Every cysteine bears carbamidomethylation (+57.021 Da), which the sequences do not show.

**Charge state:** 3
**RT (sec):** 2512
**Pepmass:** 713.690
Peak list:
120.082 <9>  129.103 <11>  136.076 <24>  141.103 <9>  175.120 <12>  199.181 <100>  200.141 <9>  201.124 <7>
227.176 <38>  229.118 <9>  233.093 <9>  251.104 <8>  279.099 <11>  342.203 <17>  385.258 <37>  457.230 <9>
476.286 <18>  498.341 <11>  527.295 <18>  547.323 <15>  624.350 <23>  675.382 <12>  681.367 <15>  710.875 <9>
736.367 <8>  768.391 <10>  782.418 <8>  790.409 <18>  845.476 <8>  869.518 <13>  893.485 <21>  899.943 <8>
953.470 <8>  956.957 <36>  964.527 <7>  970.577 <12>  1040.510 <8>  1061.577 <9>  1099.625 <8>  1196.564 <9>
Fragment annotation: 175.120 y1, 385.258 y3, 498.341 y4, 869.518 y8, 970.577 y9, 1099.625 y10, 710.875 y13++, 768.391 y14++, 956.957 y17++, 227.176 b2, 342.203 b3, 457.230 b4, 199.181 a2, 201.124 int. LD-CO, 229.118 int. LD, 120.082 Imm-F, 136.076 Imm-Y
Best match: LLDDFDGTYETQ(+0.98)GGKIPIR (confidence 90%)
Mods: deamidation on Q12 | Elemental formula: C95H147N23O33 | Calculated monoisotopic mass: 2138.0532 Da | Bond coverage: 11 of 18 | Precursor neutral mass: 2138.048 Da

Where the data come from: The sample was obtained from Homo sapiens. Enzyme: trypsin. Fragmentation type: HCD.